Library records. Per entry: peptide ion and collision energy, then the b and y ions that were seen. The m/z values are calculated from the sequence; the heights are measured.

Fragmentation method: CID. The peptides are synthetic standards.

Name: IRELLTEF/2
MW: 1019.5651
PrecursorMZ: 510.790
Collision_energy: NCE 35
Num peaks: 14
166.09 539 y1+
270.19 70 b2+
295.13 230 y2+
313.21 40 b5++
363.73 40 b6++
396.18 310 y3+
399.24 90 b3+
428.25 420 b7++
454.25 50 y7++
622.34 10 y5+
625.40 629 b5+
726.45 470 b6+
751.39 40 y6+
855.49 999 b7+

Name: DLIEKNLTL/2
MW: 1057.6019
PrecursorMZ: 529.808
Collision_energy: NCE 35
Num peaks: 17
229.12 430 b2+
233.15 220 y2+
342.20 320 b3+
346.23 10 y3+
413.74 20 b7++
415.75 659 y7++
460.28 30 y4+
464.26 849 b8++
471.24 160 b4+
472.29 80 y8++
588.37 240 y5+
599.34 30 b5+
713.38 30 b6+
717.41 999 y6+
826.47 410 b7+
830.50 679 y7+
927.51 440 b8+

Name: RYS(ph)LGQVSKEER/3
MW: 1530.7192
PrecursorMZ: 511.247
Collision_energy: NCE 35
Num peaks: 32
175.12 210 y1+
217.11 20 y3++
244.09 20 b3++
281.15 80 y4++
300.63 10 b4++
304.16 989 y2+
320.17 380 b2+
324.67 340 y5++
329.14 30 b5++
374.20 420 y6++
433.20 410 y3+
438.23 80 y7++
442.70 80 b7++
466.74 350 y8++
486.22 60 b8++
487.17 20 b3+
523.29 480 y9++
550.27 30 b9++
561.30 330 y4+
600.25 40 b4+
606.78 120 y10++
614.79 539 b10++
648.33 999 y5+
657.28 110 b5+
679.31 130 b11++
688.32 210 y11++
747.40 310 y6+
785.33 380 b6+
875.46 30 y7+
884.40 100 b7+
932.48 30 y8+
971.43 20 b8+

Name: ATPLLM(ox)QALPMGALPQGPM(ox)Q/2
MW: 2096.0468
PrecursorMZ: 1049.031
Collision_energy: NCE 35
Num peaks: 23
391.16 21 y3+
448.19 21 y4+
496.31 21 b5+
643.35 21 b6+
673.30 340 y6+
771.41 41 b7+
786.38 103 y7+
842.44 82 b8+
857.42 134 y8+
914.44 93 y9+
955.53 659 b9+
1142.53 999 y11+
1183.62 82 b11+
1240.64 21 b12+
1255.62 93 y12+
1311.68 72 b13+
1326.65 31 y13+
1424.76 288 b14+
1454.71 21 y14+
1601.75 31 y15+
1649.88 31 b16+
1706.90 10 b17+
1714.83 21 y16+

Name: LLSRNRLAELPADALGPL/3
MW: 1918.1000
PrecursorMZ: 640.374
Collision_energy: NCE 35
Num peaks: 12
229.15 90 y2+
286.18 70 y3+
399.26 20 y4+
584.35 50 b5+
585.32 20 y6+
667.90 10 b12++
725.41 40 y14++
753.41 10 y8+
760.93 150 b14++
817.47 609 b15++
845.98 999 b16++
846.97 410 y16++

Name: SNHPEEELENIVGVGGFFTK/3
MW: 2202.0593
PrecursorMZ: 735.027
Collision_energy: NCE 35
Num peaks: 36
248.16 20 y2+
339.14 10 b3+
395.23 70 y3+
456.25 60 y9++
468.71 20 b8++
512.79 10 y10++
533.23 30 b9++
542.30 70 y4+
569.82 30 y11++
590.25 210 b10++
599.32 370 y5+
634.34 40 y12++
646.79 629 b11++
656.34 669 y6+
690.88 10 y13++
694.28 20 b6+
696.33 539 b12++
724.84 180 b13++
755.41 190 y7+
774.37 619 b14++
802.88 480 b15++
812.43 999 y8+
823.32 30 b7+
831.39 90 b16++
904.93 200 b17++
911.50 729 y9+
932.97 10 y17++
936.41 30 b8+
978.46 170 b18++
1001.50 110 y18++
1024.58 30 y10+
1028.98 290 b19++
1065.45 50 b9+
1138.63 20 y11+
1179.49 30 b10+
1292.58 40 b11+

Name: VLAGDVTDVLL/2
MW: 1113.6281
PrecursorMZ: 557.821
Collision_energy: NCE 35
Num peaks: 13
213.16 30 b2+
245.19 239 y2+
344.25 30 y3+
456.25 75 b5+
459.28 45 y4+
656.36 89 b7+
659.40 45 y6+
771.39 89 b8+
774.42 30 y7+
831.45 30 y8+
870.46 895 b9+
902.48 30 y9+
983.54 999 b10+